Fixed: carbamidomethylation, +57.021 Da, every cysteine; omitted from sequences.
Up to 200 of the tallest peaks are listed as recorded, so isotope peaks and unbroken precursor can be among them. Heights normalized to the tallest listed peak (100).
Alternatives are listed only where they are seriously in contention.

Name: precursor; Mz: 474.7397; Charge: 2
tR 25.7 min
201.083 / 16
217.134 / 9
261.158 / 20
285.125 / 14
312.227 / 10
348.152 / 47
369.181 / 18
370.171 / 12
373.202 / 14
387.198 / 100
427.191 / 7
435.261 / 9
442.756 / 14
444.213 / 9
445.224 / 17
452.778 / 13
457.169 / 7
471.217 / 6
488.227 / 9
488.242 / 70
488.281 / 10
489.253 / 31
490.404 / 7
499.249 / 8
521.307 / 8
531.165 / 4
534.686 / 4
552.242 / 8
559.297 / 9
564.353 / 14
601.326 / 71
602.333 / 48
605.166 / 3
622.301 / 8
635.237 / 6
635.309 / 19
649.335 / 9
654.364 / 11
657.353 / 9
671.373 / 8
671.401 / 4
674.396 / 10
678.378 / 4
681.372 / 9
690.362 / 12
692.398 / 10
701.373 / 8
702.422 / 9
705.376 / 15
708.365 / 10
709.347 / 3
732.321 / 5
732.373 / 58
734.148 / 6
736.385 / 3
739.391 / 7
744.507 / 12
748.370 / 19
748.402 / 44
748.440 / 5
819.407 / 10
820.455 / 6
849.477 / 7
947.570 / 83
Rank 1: AEFLTPDR, moderate
Measured neutral mass: 947.465 Da
Peak labels:
y3 387.198
y4 488.242
y5 601.326
y6 748.402
b2 201.083
b3 348.152
y3-18 369.181
y3-17 370.171
y4-17 471.217
y5 iso1 602.333

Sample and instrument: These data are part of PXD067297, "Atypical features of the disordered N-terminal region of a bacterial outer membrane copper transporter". The sample derives from Caulobacter vibrioides NA1000. The sample: strain: NA1000; medium: PYE. Cleavage enzyme: trypsin. Instrument: timsTOF Pro.